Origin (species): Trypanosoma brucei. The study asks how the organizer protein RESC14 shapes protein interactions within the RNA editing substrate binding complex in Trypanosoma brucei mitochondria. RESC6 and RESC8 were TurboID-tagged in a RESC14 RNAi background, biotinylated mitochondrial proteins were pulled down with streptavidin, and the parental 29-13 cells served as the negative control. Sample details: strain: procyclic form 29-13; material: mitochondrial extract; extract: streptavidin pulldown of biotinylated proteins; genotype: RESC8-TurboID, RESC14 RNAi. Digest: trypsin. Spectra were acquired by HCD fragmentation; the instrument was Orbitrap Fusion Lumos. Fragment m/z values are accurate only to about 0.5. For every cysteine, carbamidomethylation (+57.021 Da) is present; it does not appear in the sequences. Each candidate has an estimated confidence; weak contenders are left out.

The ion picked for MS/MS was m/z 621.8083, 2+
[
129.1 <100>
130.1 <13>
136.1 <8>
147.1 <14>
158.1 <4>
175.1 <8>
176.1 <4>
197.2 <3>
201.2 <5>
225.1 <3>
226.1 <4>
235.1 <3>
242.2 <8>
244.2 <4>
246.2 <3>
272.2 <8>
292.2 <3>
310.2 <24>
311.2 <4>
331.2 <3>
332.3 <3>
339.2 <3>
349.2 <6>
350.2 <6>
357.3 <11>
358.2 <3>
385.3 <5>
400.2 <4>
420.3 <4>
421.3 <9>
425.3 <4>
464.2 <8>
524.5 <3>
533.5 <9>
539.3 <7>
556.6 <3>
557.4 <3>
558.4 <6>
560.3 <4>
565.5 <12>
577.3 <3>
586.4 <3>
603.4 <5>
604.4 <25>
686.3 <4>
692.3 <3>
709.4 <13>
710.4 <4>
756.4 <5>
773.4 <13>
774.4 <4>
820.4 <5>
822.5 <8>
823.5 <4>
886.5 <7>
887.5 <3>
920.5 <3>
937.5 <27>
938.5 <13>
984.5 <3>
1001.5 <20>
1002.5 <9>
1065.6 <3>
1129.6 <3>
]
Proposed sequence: IKDISM[+15.9949]NDYK, confident
PTMs: oxidation on M6
Mass error: +4.7 ppm
Intensity explained: 51%
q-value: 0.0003
Protein: thioredoxin-dependent peroxiredoxin (Tb08.26N11.460, D6XKT6)
Residues: 55-64
Protein's organism: Trypanosoma brucei
Observed mass: 1241.602 Da
Fragment ions:
[
129.1 <100> = y1-H2O
130.1 <13> = none
136.1 <8> = Imm-Y
147.1 <14> = y1
158.1 <4> = none
175.1 <8> = none
176.1 <4> = none
197.2 <3> = none
201.2 <5> = none
225.1 <3> = b2-NH3
226.1 <4> = none
235.1 <3> = none
242.2 <8> = b2
244.2 <4> = none
246.2 <3> = none
272.2 <8> = none
292.2 <3> = y2-H2O
310.2 <24> = y2
311.2 <4> = none
331.2 <3> = none
332.3 <3> = none
339.2 <3> = b3-H2O
349.2 <6> = none
350.2 <6> = none
357.3 <11> = b3
358.2 <3> = b3 iso1
385.3 <5> = none
400.2 <4> = none
420.3 <4> = none
421.3 <9> = none
425.3 <4> = y3
464.2 <8> = none
524.5 <3> = none
533.5 <9> = none
539.3 <7> = y4
556.6 <3> = none
557.4 <3> = b5
558.4 <6> = none
560.3 <4> = none
565.5 <12> = y9++
577.3 <3> = none
586.4 <3> = none
603.4 <5> = none
604.4 <25> = none
686.3 <4> = none
692.3 <3> = none
709.4 <13> = none
710.4 <4> = none
756.4 <5> = y6-NH3
773.4 <13> = y6
774.4 <4> = y6 iso1
820.4 <5> = none
822.5 <8> = none
823.5 <4> = none
886.5 <7> = y7
887.5 <3> = y7 iso1
920.5 <3> = none
937.5 <27> = none
938.5 <13> = none
984.5 <3> = y8-NH3
1001.5 <20> = y8
1002.5 <9> = y8 iso1
1065.6 <3> = none
1129.6 <3> = y9
]